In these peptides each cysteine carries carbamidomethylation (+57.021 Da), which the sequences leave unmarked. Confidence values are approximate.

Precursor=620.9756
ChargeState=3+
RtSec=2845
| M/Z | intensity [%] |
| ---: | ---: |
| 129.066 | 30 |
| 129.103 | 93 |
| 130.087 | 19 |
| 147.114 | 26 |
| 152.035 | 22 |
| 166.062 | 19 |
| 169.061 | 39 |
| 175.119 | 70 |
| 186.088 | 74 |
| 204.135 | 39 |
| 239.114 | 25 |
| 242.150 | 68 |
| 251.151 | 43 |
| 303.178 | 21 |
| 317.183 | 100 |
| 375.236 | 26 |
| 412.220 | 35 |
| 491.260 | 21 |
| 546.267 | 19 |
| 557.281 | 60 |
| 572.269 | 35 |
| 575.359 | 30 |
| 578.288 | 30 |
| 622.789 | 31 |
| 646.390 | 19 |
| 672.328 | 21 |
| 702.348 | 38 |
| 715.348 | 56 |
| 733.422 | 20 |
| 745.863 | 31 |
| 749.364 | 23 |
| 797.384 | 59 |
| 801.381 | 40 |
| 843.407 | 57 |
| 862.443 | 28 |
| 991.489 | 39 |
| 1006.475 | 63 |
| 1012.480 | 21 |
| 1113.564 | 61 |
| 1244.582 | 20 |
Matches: {"GAIQFVTHYQHSSTQR selected as M+1": "75%", "GAIQ[Deamidated]FVTHYQHSSTQR": "15%"}
Taxon: Homo sapiens; Measured neutral mass: 1859.905 Da (M+1 peak)
Explained peaks, taking the likeliest candidate: 175.119 is y1, 303.178 is y2, 491.260 is y4, 578.288 is y5, 715.348 is y6, 843.407 is y7, 1006.475 is y8, 572.269 is y9++, 1244.582 is y10, 622.789 is y10++, 672.328 is y11++, 745.863 is y12++, 129.066 is b2, 242.150 is b3, 801.381 is y13-NH3++

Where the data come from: Source species: Homo sapiens. The protein sample was treated with trypsin for digestion. Peptide fragmentation: HCD.